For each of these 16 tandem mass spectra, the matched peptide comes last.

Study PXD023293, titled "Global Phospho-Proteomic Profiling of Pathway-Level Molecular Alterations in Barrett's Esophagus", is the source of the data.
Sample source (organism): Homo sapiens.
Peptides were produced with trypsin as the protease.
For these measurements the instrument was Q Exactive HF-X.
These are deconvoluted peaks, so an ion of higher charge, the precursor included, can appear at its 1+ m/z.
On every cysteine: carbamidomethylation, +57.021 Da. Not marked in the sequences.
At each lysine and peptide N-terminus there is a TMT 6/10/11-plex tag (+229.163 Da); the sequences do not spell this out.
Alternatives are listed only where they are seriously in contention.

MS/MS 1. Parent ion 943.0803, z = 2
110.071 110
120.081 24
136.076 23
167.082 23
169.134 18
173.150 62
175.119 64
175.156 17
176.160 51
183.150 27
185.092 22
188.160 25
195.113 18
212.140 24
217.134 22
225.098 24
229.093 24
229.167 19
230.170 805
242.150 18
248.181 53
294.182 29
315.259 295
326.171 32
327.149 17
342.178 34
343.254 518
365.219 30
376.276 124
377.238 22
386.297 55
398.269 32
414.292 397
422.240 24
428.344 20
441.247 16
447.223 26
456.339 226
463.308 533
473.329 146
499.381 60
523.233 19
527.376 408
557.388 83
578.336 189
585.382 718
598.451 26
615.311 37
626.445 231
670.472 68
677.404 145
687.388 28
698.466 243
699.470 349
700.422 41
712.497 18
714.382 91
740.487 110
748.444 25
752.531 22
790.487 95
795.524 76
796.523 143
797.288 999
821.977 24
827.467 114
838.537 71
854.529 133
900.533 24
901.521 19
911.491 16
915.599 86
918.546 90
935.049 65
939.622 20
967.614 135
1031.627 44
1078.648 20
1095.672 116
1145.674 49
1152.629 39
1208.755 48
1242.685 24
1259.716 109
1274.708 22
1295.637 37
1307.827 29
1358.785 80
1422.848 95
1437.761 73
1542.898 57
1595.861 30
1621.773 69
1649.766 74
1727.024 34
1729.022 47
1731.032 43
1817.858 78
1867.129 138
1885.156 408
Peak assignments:
ion	m/z
y1 +K	376.276
y2 +S	463.308
y3 +D	578.336
y4 +V	677.404
y5 +I	790.487
y6 +Q	918.546
y7 +L	1031.627
y8 +N	1145.674
y9 +N	1259.716
y10 +V	1358.785
y12 +AL	1542.898
b1 +L	343.254
b2 +A	414.292
b3 +L	527.376
b4 +V	626.445
b5 +N	740.487
b6 +N	854.529
b7 +L	967.614
b8 +Q	1095.672
b9 +I	1208.755
b10 +V	1307.827
b11 +D	1422.848
y6-H2O	900.533
y6-NH3	901.521
y9-NH3	1242.685
b8-NH3	1078.648
a1	315.259
a2	386.297
a3	499.381
a4	598.451
a5	712.497
a7	939.622
precursor	1885.156
int NNL	342.178
int LVNN	441.247
whole tag	230.170
Proposed peptide: LALVNNLQIVDSK
ID confidence: 99%

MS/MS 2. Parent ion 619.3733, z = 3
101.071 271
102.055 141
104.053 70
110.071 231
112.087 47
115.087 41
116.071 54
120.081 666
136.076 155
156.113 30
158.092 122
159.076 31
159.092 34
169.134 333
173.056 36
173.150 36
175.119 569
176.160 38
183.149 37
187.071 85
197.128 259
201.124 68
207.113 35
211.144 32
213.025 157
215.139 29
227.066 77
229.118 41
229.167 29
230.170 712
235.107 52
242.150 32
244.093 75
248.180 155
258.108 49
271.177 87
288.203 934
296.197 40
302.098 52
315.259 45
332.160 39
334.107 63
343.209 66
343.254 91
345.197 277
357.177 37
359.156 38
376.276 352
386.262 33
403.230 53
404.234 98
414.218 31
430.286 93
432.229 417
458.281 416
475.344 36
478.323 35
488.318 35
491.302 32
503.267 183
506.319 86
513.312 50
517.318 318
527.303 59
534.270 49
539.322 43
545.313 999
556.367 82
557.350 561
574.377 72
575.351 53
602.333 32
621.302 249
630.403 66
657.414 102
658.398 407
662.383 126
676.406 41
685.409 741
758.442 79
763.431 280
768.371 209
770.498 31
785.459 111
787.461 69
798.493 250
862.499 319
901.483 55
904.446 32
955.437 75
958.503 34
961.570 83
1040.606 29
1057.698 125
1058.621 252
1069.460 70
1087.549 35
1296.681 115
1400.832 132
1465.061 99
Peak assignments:
ion	m/z
y1 +R	175.119
y4 +TIV	488.318
y5 +S	575.351
y6 +S	662.383
y7 +T	763.431
y8 +V	862.499
y9 +V	961.570
y10 +P	1058.621
b1 +D	345.197
b2 +L	458.281
b3 +V	557.350
b4 +Q	685.409
b5 +L	798.493
y1-NH3	158.092
y10-H2O	1040.606
a2	430.286
a4	657.414
a5	770.498
int PVV	296.197
imm(Q)	101.071
imm(R-NH3)	112.087
whole tag	230.170
Proposed peptide: DLVQLPVVTSSTIVR
ID confidence: 95%

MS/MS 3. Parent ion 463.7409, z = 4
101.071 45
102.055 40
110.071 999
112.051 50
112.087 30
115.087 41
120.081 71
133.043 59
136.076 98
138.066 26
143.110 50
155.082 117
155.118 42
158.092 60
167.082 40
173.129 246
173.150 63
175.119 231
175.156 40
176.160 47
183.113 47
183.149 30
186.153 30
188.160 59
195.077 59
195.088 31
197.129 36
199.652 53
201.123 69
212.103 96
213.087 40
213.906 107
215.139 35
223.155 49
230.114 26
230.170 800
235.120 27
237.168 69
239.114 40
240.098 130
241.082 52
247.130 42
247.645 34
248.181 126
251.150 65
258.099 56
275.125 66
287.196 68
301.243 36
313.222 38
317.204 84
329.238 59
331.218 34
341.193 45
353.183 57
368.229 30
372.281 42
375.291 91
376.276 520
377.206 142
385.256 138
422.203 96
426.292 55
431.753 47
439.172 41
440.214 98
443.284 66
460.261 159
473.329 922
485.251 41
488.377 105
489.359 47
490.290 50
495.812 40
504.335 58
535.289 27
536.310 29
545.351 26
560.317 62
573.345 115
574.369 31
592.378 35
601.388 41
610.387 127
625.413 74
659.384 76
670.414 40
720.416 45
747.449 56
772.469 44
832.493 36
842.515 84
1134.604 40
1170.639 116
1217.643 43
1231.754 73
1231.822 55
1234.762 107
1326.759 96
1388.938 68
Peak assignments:
ion	m/z
y1 +K	376.276
y2 +Q	504.335
y8	1134.604
b1 +M[Oxidation]	377.206
imm(Q)	101.071
imm(E)	102.055
whole tag	230.170
Proposed peptide: M[Oxidation]EPDDDVSTLQK
ID confidence: 90%

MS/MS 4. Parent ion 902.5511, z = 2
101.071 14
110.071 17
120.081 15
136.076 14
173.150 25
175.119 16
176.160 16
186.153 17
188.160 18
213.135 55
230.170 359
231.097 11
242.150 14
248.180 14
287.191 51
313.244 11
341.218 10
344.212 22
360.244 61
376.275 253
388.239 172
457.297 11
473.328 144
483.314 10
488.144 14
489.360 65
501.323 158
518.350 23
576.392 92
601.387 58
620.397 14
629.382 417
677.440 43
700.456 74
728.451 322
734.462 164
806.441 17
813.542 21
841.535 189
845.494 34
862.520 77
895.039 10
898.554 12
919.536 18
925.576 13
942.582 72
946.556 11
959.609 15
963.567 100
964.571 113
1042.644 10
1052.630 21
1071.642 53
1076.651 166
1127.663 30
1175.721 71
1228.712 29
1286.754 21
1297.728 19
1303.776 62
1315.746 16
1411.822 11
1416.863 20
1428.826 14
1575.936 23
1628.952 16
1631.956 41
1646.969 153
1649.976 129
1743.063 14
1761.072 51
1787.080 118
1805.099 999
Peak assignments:
ion	m/z
y1 +K	376.275
y2 +L	489.360
y3 +S	576.392
y4 +T	677.440
y5 +G	734.462
y6 +Q	862.520
y7 +T	963.567
y8 +I	1076.651
y9 +V	1175.721
y10 +Q	1303.776
y11 +I	1416.863
b1 +G	287.191
b2 +T	388.239
b3 +I	501.323
b4 +Q	629.382
b5 +V	728.451
b6 +I	841.535
b7 +T	942.582
b9 +QG	1127.663
b10 +T	1228.712
b11 +S	1315.746
b12 +L	1428.826
y6-NH3	845.494
y10-NH3	1286.754
b3-H2O	483.314
b8-H2O	1052.630
b11-H2O	1297.728
a2	360.244
a3	473.328
a4	601.387
a5	700.456
a6	813.542
int IQ	242.150
int IQV	341.218
imm(Q)	101.071
whole tag	230.170
y7 isotope	964.571
Proposed peptide: GTIQVITQGTSLK
ID confidence: 99%

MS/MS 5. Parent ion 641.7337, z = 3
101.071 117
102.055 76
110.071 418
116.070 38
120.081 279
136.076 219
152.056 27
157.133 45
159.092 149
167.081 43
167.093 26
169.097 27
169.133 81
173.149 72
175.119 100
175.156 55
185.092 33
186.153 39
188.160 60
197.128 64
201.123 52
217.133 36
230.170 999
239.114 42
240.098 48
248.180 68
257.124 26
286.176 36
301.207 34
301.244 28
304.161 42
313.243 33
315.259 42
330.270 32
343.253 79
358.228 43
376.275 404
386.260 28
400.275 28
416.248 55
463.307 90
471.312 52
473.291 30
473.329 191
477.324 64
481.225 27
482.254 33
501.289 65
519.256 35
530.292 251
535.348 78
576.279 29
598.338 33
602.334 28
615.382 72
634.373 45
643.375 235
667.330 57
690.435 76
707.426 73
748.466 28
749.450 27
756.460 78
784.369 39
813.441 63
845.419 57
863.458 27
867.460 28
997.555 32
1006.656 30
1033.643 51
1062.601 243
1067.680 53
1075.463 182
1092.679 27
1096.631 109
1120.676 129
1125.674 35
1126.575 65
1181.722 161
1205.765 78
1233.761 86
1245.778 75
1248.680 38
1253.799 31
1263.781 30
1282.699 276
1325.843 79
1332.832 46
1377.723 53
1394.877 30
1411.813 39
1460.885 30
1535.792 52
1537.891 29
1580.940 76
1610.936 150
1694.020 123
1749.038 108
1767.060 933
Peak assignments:
ion	m/z
y1 +K	376.275
y2 +S	463.307
y4 +VQ	690.435
y10	1580.940
b1 +L	343.253
b2 +G	400.275
b5 +FKE	1033.643
b6 +S	1120.676
b7 +L	1233.761
b8 +V	1332.832
b9 +Q	1460.885
a1	315.259
a6	1092.679
a7	1205.765
imm(Q)	101.071
imm(E)	102.055
imm(F)	120.081
whole tag	230.170
Proposed peptide: LGFKESLVQSK
ID confidence: 99%

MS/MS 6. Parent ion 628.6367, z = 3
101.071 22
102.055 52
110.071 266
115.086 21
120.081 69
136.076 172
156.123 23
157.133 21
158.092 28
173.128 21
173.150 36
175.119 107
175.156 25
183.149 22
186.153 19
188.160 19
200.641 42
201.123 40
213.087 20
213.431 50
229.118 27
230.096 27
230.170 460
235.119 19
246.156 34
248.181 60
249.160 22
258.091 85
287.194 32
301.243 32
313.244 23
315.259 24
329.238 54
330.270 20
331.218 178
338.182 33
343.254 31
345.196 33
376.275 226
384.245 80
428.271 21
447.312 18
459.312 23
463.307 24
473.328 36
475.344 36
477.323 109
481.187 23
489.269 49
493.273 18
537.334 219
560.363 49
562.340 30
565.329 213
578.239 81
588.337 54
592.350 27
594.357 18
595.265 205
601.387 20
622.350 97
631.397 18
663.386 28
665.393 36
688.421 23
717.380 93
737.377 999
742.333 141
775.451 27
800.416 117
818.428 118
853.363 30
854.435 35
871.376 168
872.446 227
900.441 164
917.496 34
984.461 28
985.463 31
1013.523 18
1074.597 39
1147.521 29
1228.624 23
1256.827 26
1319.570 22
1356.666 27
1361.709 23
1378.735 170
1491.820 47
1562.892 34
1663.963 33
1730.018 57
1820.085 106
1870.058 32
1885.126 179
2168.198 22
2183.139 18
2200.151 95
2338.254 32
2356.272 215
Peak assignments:
ion	m/z
y1 +R	175.119
y2 +Y	338.182
y4 +PC	595.265
y5 +F	742.333
y6 +E	871.376
y7 +I	984.461
y8 +Y	1147.521
y10 +GD	1319.570
b1 +T	331.218
b2 +P	428.271
b3 +H	565.329
b4 +G	622.350
b5 +D	737.377
b6 +Y	900.441
b7 +I	1013.523
y1-NH3	158.092
y3-NH3	481.187
y4-NH3	578.239
y6-H2O	853.363
a3	537.334
a4	594.357
a6	872.446
int PC-CO	230.096
int PH	235.119
int PC	258.091
imm(E)	102.055
imm(H)	110.071
imm(F)	120.081
imm(Y)	136.076
whole tag	230.170
y7 isotope	985.463
Proposed peptide: TPHGDYIEFPCYR
ID confidence: 99%

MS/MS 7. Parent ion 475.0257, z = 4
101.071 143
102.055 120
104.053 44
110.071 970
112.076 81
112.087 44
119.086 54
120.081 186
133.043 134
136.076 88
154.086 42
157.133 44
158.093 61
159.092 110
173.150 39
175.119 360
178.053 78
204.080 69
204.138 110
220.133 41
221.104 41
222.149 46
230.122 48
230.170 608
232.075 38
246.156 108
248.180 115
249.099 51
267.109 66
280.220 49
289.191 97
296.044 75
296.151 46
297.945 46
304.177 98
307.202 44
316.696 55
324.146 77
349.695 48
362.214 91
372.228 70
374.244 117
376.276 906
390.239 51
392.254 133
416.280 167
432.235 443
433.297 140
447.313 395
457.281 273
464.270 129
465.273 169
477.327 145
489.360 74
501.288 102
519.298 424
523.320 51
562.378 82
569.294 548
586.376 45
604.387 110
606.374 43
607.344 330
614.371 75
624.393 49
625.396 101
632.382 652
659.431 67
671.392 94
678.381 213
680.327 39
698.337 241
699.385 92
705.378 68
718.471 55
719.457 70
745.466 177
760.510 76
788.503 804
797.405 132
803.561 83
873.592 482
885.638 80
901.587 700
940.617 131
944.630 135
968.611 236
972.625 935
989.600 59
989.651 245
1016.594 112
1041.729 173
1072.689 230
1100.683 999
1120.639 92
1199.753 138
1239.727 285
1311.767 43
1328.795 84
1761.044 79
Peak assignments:
ion	m/z
y1 +R	175.119
y2 +A	246.156
y3 +W	432.235
y4 +H	569.294
y5 +E	698.337
y6 +V	797.405
b3 +KSN	788.503
b4 +L	901.587
b5 +A	972.625
b6 +Q	1100.683
b7 +V	1199.753
b8 +E	1328.795
y1-NH3	158.093
y5-H2O	680.327
b8-NH3	1311.767
a3	760.510
a4	873.592
a5	944.630
a6	1072.689
imm(Q)	101.071
imm(E)	102.055
imm(H)	110.071
imm(R-NH3)	112.087
imm(W)	159.092
whole tag	230.170
Proposed peptide: KSNLAQVEHWAR
ID confidence: 99%

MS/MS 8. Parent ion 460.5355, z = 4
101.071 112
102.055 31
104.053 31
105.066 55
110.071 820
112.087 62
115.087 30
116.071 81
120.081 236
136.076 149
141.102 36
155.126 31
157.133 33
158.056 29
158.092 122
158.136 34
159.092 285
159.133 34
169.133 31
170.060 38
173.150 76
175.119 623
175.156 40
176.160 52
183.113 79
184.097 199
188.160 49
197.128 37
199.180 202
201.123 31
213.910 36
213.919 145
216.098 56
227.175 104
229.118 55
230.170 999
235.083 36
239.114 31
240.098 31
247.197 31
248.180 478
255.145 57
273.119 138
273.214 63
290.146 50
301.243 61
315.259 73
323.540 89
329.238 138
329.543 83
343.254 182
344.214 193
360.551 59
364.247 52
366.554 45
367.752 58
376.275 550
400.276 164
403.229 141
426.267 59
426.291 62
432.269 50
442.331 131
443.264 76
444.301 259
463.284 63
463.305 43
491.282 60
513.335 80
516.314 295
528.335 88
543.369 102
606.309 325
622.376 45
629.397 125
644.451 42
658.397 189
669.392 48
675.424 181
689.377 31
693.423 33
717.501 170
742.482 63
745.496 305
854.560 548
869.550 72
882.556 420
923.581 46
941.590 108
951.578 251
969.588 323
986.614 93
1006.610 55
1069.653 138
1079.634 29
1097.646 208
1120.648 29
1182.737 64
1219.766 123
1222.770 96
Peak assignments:
ion	m/z
y1 +R	175.119
y2 +D	290.146
y3 +I	403.229
y4 +I	516.314
y5 +L	629.397
y6 +L	742.482
b2 +GK	644.451
b3 +T	745.496
b4 +H	882.556
b5 +S	969.588
b6 +Q	1097.646
b6 3+	366.554
y1-NH3	158.092
y2-NH3	273.119
b3-H2O 2+	364.247
b5-H2O	951.578
b6-H2O	1079.634
a3	717.501
a4	854.560
a5	941.590
a6	1069.653
imm(Q)	101.071
imm(H)	110.071
imm(R-NH3)	112.087
whole tag	230.170
Proposed peptide: GKTHSQLLIIDR
ID confidence: 99%

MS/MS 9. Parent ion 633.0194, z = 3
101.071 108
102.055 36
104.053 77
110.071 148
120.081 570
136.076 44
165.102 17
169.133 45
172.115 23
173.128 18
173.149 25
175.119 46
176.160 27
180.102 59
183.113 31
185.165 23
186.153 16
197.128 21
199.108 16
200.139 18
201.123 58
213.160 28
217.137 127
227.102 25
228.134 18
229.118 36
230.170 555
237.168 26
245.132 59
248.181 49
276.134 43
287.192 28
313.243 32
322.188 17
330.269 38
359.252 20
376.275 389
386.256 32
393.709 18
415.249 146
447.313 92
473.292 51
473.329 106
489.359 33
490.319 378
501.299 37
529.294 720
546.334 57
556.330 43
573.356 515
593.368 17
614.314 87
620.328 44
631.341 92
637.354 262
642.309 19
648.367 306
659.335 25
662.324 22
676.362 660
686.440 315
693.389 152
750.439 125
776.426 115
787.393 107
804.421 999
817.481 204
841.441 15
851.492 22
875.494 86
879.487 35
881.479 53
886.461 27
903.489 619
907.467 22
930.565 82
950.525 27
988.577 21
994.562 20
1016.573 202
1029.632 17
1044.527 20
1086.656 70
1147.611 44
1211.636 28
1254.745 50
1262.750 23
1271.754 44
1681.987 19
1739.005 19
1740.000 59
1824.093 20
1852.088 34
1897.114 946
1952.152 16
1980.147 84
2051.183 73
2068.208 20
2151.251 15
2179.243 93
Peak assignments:
ion	m/z
y1 +K	376.275
y2 +N	490.319
y3 +M[Oxidation]	637.354
y4 +I	750.439
y5 +M	881.479
y6 +L	994.562
b1 +G	287.192
b2 +Q	415.249
b3 +N	529.294
b4 +F	676.362
b5 +Q	804.421
b6 +V	903.489
b7 +L	1016.573
b8 +M	1147.611
y1-NH3	359.252
y2-NH3	473.292
y3-CH4SO	573.356
y3-NH3	620.328
y4-CH4SO	686.440
y5-CH4SO	817.481
y6-CH4SO	930.565
y7-CH4SO	1029.632
b4-NH3	659.335
b5-NH3	787.393
b6-NH3	886.461
a3	501.299
a4	648.367
a5	776.426
a6	875.494
a7	988.577
int VL-CO	185.165
int QV-CO	200.139
int VL	213.160
int LM-CO	217.137
int QV	228.134
int LM	245.132
int FQ	276.134
imm(Q)	101.071
imm(M)	104.053
imm(F)	120.081
whole tag	230.170
Proposed peptide: GQNFQVLMIM[Oxidation]NK
ID confidence: 99%

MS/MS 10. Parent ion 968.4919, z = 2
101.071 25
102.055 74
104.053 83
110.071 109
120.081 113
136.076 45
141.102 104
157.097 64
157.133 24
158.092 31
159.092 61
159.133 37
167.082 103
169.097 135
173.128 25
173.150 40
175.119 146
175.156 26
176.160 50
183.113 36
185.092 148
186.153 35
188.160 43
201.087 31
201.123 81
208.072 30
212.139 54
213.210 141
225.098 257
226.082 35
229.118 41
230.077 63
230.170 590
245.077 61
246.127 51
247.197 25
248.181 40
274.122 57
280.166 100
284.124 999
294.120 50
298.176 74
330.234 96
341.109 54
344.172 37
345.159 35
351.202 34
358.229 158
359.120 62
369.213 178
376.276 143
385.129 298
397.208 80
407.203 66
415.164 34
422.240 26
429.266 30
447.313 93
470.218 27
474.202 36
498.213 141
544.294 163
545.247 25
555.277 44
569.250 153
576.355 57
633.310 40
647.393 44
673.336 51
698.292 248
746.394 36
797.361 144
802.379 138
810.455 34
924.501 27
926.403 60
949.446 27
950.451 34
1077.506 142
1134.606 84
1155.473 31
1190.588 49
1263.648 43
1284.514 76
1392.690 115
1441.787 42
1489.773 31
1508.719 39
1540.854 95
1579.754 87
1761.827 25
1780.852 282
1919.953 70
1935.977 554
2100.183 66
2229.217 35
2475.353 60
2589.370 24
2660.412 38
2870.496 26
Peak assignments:
ion	m/z
y1 +R	175.119
y5	633.310
y6 +L	746.394
y9 +FQI	1134.606
y10 +E	1263.648
y11 +E	1392.690
b1 +Q	358.229
b2 +A	429.266
b3 +D	544.294
b4 +E	673.336
b5 +E	802.379
b6 +F	949.446
b7 +Q	1077.506
b8 +I	1190.588
y1-NH3	158.092
y2-NH3	344.172
y4-NH3	545.247
a1	330.234
precursor	1935.977
imm(Q)	101.071
imm(E)	102.055
imm(F)	120.081
imm(W)	159.092
whole tag	230.170
Proposed peptide: QADEEFQILANSWR
ID confidence: 99%

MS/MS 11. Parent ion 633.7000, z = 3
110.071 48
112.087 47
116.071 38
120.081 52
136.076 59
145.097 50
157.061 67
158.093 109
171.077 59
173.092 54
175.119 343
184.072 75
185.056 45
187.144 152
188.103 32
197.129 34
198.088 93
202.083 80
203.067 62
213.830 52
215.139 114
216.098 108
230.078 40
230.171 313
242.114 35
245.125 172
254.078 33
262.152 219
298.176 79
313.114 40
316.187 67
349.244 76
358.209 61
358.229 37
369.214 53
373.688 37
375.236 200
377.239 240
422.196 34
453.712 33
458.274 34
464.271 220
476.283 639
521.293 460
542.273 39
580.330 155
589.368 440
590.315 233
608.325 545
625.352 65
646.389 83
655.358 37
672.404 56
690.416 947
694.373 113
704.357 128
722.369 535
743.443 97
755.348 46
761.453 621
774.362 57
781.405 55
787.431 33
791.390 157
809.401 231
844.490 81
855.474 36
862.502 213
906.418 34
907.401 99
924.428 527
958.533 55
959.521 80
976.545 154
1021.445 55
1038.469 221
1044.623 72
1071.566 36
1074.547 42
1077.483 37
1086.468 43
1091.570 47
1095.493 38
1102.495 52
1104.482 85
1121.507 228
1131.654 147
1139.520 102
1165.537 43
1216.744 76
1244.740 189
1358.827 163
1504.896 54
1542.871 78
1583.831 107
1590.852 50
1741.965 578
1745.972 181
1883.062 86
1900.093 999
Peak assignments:
ion	m/z
y1 +R	175.119
y4 +FYG	542.273
y5 +L	655.358
y7 +SI	855.474
b1 +Q	358.229
b5	1044.623
b6 +S	1131.654
b7 +I	1244.740
b9 +LF	1504.896
y1-NH3	158.093
a7	1216.744
imm(R-NH3)	112.087
imm(F)	120.081
imm(Y)	136.076
whole tag	230.171
Proposed peptide: QNKTNSILFYGR
ID confidence: 90%

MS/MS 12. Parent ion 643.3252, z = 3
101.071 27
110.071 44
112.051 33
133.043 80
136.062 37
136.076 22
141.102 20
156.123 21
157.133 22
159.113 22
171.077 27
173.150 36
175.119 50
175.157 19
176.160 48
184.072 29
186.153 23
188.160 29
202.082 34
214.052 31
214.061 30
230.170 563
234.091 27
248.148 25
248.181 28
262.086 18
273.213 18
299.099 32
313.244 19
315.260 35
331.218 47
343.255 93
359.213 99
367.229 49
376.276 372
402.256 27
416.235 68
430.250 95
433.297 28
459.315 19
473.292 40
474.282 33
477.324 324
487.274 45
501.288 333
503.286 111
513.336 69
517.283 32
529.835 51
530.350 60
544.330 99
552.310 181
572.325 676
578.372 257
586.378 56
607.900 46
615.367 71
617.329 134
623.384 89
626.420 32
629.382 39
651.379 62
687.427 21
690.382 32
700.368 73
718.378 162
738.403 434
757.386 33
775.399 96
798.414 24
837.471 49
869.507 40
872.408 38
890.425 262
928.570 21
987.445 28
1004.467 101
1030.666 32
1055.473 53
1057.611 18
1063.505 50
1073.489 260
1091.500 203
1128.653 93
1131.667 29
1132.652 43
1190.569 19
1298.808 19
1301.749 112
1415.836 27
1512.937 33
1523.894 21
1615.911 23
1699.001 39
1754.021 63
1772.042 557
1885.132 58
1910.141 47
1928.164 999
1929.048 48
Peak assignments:
ion	m/z
y1 +K	376.276
y2 +T	477.324
y3 +T	578.372
y4 +C	738.403
y5 +V	837.471
b1 +L	343.255
b2 +C	503.286
b3 +N	617.329
b4 +T	718.378
b5 +G	775.399
b6 +D	890.425
b7 +N	1004.467
b8 +S	1091.500
b9 +V	1190.569
y2-H2O	459.315
b4-H2O	700.368
b5-H2O	757.386
b6-H2O	872.408
b7-NH3	987.445
b8-H2O	1073.489
a1	315.260
a4	690.382
a8	1063.505
imm(C(cam))	133.043
whole tag	230.170
Proposed peptide: LCNTGDNSVCTTK
ID confidence: 99%

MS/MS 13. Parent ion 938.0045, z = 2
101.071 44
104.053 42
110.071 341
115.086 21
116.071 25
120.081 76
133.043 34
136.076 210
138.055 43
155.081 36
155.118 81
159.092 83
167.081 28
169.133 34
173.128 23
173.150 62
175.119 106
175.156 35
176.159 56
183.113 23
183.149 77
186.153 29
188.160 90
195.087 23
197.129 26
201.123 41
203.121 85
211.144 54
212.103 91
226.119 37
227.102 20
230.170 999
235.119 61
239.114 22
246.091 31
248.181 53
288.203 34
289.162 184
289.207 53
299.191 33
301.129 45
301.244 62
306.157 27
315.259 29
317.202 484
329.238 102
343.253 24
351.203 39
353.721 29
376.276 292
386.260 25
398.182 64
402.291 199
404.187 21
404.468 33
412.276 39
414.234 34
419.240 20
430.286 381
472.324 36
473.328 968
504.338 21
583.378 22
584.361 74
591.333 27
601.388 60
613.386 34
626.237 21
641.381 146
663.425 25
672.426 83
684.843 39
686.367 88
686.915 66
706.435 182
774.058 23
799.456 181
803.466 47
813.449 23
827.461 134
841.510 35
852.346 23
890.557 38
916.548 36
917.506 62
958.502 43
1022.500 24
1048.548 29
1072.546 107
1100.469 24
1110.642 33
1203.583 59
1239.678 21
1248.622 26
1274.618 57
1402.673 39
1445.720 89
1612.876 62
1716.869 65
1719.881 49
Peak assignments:
ion	m/z
y1 +K	376.276
y2 +P	473.328
y3 +Q	601.388
y4 +A	672.426
y5 +M	803.466
y6 +N	917.506
y7 +M	1048.548
y10 +PNW	1445.720
b1 +S	317.202
b2 +L	430.286
b4 +PN	641.381
b5 +W	827.461
b6 +M	958.502
b7 +N	1072.546
b8 +M	1203.583
b9 +A	1274.618
b10 +Q	1402.673
y3-H2O	583.378
y3-NH3	584.361
b2-H2O	412.276
a1	289.207
a2	402.291
a4	613.386
int LP-CO	183.149
int LP	211.144
int PN	212.103
int QP	226.119
int MN	246.091
int NW	301.129
int PNW	398.182
imm(Q)	101.071
imm(M)	104.053
imm(W)	159.092
whole tag	230.170
Proposed peptide: SLPNWMNMAQPK
ID confidence: 99%

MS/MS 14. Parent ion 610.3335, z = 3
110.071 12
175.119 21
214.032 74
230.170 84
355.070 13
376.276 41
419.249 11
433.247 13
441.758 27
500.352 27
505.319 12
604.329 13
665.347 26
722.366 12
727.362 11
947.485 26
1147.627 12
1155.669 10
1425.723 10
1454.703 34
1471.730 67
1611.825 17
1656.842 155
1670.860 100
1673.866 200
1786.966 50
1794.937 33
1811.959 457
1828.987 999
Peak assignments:
ion	m/z
y1 +K	376.276
y2 +E	505.319
y3 +C	665.347
y6 +GPQ	947.485
y11 2+	722.366
b6 2+	441.758
b11 2+	727.362
y11-H2O	1425.723
b6-NH3 2+	433.247
b9-NH3	1147.627
precursor-H2O 3+	604.329
precursor	1828.987
whole tag	230.170
Proposed peptide: RRPGGEGPQCEK
ID confidence: 90%

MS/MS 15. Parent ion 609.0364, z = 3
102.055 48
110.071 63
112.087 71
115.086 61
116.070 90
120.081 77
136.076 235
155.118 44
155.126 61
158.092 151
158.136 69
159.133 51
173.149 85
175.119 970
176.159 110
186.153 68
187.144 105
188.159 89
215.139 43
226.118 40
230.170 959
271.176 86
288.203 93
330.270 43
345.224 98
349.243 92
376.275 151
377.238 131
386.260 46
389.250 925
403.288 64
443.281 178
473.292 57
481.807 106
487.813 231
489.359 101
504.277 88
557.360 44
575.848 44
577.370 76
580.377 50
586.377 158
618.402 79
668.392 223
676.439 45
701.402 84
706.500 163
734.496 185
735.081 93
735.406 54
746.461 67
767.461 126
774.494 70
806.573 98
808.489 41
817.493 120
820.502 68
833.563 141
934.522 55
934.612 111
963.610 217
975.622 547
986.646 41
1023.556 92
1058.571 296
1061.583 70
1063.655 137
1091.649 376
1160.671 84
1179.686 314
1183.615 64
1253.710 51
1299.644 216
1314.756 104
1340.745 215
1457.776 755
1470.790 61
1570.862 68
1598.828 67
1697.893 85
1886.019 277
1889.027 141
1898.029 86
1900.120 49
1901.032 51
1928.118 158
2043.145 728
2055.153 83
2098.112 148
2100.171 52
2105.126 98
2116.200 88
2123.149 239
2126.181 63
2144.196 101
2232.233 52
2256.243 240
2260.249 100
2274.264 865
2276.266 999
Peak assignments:
ion	m/z
y1 +K	376.275
y2 +L	489.359
y3 +E	618.402
y4 +Q	746.461
b2 +NV	443.281
b4 +PQ	668.392
b5 +V	767.461
imm(E)	102.055
whole tag	230.170
Proposed peptide: NVPQVVNVQELK
ID confidence: 90%

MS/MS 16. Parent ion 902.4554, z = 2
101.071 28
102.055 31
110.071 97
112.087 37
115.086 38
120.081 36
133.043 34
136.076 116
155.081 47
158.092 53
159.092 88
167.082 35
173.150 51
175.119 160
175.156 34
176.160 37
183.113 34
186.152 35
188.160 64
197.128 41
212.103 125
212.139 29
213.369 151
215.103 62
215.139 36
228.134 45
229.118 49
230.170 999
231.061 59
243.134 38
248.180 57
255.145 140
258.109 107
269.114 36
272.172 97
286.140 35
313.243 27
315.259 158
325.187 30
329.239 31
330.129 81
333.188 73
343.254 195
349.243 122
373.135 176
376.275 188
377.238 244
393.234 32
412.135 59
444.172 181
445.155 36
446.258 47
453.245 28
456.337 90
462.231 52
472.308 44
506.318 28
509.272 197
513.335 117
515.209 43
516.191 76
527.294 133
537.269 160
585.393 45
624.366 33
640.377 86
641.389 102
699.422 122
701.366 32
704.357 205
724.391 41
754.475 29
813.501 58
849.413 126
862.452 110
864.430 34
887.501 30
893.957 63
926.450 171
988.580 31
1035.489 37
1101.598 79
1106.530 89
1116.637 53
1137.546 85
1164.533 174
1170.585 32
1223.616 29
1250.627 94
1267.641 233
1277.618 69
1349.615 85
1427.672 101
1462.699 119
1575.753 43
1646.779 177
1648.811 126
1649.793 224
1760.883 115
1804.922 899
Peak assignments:
ion	m/z
y1 +R	175.119
y2 +P	272.172
y5 +PGT	527.294
y6 +L	640.377
y11	1170.585
y12 +P	1267.641
y13 +C	1427.672
b1 +F	377.238
b2 +C	537.269
b6	849.413
b7 +W	1035.489
b8 +E	1164.533
b9 +L	1277.618
y1-NH3	158.092
y2-NH3	255.145
a1	349.243
a2	509.272
imm(E)	102.055
imm(R-NH3)	112.087
imm(F)	120.081
imm(C(cam))	133.043
imm(W)	159.092
whole tag	230.170
Proposed peptide: FCPSGAWELPGTPR
ID confidence: 99%